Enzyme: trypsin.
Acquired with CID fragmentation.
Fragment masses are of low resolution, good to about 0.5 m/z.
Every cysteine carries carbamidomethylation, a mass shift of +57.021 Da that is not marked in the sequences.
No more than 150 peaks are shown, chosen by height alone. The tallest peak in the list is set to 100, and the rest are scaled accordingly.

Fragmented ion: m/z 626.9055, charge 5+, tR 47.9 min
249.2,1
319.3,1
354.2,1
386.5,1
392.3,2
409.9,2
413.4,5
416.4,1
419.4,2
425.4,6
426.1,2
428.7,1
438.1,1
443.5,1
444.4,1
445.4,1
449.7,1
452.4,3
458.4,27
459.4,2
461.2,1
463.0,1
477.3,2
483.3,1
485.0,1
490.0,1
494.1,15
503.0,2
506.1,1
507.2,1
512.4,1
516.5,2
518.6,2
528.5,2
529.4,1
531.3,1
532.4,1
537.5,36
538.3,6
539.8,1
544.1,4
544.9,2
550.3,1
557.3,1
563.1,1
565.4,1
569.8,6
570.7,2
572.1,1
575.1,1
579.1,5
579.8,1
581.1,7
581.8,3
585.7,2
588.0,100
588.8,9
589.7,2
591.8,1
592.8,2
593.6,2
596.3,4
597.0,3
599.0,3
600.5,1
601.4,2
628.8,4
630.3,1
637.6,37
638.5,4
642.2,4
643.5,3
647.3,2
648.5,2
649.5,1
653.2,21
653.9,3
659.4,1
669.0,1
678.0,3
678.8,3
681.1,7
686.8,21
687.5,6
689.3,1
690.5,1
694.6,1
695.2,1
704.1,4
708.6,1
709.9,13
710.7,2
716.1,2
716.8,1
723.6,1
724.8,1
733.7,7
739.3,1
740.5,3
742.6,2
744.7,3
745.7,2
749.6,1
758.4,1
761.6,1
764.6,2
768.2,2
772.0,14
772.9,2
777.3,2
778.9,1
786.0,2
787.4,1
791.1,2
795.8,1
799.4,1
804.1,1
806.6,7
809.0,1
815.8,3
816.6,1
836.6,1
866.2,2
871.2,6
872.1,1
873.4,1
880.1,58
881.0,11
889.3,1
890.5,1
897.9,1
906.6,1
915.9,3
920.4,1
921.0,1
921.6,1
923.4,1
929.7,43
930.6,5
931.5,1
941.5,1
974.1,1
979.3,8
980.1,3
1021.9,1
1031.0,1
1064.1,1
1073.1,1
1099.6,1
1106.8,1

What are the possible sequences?
HQETYGSTQHLPYSEVVTSAPGTMTRPR
Estimated confidence: almost certain

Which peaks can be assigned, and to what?
y8²⁺ (458.4), y9²⁺ (494.1), y10²⁺ (537.5), y11²⁺ (588.0), y12²⁺ (637.6), b15²⁺ (880.1), b16²⁺ (929.7), b17³⁺ (653.2), b19-H2O³⁺ (709.9), y13²⁺ or b18³⁺ (686.8), b13²⁺ or b21³⁺ (772.0)

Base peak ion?
At m/z 588.0 the ion is y11²⁺, which denotes the last 11 residues (TSAPGTMTRPR), charge 2+.

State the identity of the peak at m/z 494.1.
The annotation at m/z 494.1 is y9²⁺, which stands for the last 9 residues (APGTMTRPR), charge 2+.

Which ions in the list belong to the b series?
b15, b16 and b17.